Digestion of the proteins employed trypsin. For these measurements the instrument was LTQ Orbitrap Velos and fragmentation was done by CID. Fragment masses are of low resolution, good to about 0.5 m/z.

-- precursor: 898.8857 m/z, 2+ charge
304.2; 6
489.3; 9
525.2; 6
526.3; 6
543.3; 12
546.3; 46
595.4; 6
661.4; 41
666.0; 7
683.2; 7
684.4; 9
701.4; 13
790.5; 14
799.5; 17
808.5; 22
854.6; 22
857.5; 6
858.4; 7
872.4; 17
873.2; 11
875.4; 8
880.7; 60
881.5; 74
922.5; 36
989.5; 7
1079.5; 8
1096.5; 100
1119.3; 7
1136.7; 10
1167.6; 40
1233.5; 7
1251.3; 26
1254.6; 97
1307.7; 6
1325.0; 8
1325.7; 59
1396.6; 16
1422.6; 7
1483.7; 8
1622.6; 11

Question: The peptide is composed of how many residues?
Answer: 17 residues.

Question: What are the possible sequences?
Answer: AQNSAASAC[Propionamide]NFDGNAER (very likely)

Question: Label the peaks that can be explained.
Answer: 304.2 y2, 489.3 y4, 525.2 b6-H2O, 543.3 b6, 546.3 y5, 661.4 y6, 684.4 b8-NH3, 701.4 b8, 790.5 y7-H2O, 799.5 y15++, 808.5 y7, 854.6 y16-H2O++, 857.5 b9-H2O, 858.4 b9-NH3, 875.4 b9, 922.5 y8, 989.5 b10, 1079.5 y9-NH3, 1096.5 y9, 1136.7 b11, 1167.6 y10, 1233.5 b12-H2O, 1254.6 y11, 1307.7 y12-H2O, 1325.7 y12, 1396.6 y13, 1422.6 b14, 1483.7 y14, 1622.6 b16

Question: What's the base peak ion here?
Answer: The annotation at m/z 1096.5 is y9, which stands for the last 9 residues (CNFDGNAER), charge 1+.